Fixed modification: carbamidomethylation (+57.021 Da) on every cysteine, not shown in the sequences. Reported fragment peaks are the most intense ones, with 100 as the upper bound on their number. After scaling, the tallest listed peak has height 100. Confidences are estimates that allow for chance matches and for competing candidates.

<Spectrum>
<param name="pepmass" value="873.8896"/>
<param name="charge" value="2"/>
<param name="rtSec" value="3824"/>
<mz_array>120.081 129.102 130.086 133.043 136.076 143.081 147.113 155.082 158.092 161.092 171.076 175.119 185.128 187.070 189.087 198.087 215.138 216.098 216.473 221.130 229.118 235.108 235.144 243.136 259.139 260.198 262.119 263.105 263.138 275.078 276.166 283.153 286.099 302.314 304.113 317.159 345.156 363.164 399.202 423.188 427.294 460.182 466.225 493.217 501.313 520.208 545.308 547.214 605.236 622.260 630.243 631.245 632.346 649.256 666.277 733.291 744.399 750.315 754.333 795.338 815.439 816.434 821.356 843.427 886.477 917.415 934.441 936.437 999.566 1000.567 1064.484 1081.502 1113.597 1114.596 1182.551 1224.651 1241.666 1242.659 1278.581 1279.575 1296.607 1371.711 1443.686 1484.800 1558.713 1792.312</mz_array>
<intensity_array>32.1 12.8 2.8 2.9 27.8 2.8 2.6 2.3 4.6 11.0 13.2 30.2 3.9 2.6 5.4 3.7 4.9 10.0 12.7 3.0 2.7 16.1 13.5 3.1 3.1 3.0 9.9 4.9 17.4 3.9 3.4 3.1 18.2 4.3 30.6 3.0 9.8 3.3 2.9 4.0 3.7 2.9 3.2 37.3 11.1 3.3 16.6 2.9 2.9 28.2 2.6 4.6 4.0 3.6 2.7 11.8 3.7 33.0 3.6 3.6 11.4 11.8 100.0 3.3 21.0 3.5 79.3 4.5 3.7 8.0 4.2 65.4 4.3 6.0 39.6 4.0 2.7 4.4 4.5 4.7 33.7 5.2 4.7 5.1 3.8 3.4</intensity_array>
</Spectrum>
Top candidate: TSDFNTFLAQEGCTR - 99%
Mods: only the fixed ones; Calculated monoisotopic mass: 1745.7679 Da; Error: -1.9 ppm; Intensity explained: 70%; Bond coverage: 12 of 14; Taxon: Mus musculus; Observed mass: 1745.765 Da
Fragment matches: 175.119: y1; 276.166: y2; 493.217: y4; 622.260: y5; 750.315: y6; 821.356: y7; 934.441: y8; 1081.502: y9; 1182.551: y10; 1296.607: y11; 1443.686: y12; 1558.713: y13; 189.087: b2; 304.113: b3; 666.277: b6; 158.092: y1-NH3; 259.139: y2-NH3; 605.236: y5-NH3; 733.291: y6-NH3; 917.415: y8-NH3; 1064.484: y9-NH3; 1278.581: y11-H2O; 1279.575: y11-NH3; 171.076: b2-H2O; 286.099: b3-H2O; 547.214: b5-H2O; 649.256: b6-NH3; 795.338: b7-H2O; 161.092: a2; 185.128: internal LA; 187.070: internal EG; 198.087: internal NT-H2O; 216.098: internal NT; 235.108: internal DF-CO; 262.119: internal FN; 263.105: internal DF; 345.156: internal FNT-H2O; 363.164: internal FNT; 120.081: imm. F; 133.043: imm. C(cam)

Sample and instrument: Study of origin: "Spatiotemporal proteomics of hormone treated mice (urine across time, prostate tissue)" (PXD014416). In terms of species, the sample is from Mus musculus. Sample details: material: prostate; treatment: untreated; time: 8 weeks. Proteins were digested with trypsin. Acquisition: HCD on Q Exactive.